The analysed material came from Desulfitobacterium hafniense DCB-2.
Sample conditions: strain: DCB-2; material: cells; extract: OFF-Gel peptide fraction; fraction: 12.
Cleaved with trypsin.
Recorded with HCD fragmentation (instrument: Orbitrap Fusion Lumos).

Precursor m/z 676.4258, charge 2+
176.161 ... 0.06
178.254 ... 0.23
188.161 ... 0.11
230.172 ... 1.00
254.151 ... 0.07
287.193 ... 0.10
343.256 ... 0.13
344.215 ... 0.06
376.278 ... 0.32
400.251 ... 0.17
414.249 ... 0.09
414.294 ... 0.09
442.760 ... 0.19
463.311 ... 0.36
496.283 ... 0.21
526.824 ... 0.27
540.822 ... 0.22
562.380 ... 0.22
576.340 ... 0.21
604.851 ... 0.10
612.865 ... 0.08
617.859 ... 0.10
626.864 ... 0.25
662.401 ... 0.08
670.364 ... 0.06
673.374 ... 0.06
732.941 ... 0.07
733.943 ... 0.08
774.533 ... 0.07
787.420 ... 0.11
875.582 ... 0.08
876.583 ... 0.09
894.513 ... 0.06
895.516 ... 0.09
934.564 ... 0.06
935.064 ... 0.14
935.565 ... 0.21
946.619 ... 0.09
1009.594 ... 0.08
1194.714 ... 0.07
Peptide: unidentified
Observed mass: 1350.837 Da